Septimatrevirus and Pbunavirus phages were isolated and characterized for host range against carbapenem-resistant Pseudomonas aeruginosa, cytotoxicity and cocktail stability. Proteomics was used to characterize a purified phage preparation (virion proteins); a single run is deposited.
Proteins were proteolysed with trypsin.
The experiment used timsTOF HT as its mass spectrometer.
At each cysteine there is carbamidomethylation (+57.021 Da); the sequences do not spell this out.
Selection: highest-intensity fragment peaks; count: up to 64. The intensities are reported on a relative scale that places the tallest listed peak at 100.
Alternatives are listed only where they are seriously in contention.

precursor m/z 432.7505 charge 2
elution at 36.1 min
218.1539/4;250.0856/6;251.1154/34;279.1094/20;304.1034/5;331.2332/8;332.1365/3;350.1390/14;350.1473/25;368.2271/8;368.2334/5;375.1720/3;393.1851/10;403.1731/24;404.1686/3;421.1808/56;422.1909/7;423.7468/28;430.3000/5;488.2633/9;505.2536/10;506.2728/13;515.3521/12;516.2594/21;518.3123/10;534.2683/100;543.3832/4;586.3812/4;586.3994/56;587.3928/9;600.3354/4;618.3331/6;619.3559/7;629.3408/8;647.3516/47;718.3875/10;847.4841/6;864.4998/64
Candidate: LGM(+31.99)SLLAK (confidence 35%); RVYVEAK (confidence 10%)
Different peptides fit this precursor.
Measured neutral mass: 863.486 Da
Ions assigned (first sequence): 218.1539 y2, 331.2332 y3, 393.1851 a4, 403.1731 b4-H2O, 421.1808 b4, 423.7468 prec-H2O²⁺, 506.2728 a5, 516.2594 b5-H2O, 534.2683 b5, 619.3559 a6, 629.3408 b6-H2O, 647.3516 b6, 718.3875 b7, 864.4998 prec